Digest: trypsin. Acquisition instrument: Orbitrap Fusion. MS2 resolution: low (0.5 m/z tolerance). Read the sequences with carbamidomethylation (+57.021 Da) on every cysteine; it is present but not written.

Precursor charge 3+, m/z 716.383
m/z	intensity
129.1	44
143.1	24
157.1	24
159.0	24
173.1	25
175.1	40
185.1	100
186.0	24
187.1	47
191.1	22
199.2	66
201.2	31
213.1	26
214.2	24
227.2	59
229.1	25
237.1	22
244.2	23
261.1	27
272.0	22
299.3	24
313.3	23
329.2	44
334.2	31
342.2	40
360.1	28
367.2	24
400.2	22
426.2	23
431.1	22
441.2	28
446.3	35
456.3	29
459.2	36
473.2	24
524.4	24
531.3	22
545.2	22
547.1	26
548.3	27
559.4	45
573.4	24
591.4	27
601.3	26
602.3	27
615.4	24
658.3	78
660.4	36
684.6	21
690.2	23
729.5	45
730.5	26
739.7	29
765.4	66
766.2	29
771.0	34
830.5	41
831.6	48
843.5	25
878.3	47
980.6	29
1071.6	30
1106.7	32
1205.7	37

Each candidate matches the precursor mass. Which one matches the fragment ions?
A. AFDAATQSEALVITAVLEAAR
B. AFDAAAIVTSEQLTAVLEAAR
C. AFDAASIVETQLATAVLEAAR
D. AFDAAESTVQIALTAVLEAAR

AFDAAAIVTSEQLTAVLEAAR, choice B. In terms of matched b and y ions, the counts are 8 for A, 11 for B, 8 for C and 8 for D.

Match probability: 99%
Explained peaks: {"y1-H2O": 157.1, "y1": 175.1, "a2": 191.1, "y2-NH3": 229.1, "y3-H2O": 299.3, "b3": 334.2, "y4": 446.3, "b6": 547.1, "y5": 559.4, "y6": 658.3, "b7": 660.4, "y7": 729.5, "y7 isotope": 730.5, "y8": 830.5, "y10": 1071.6}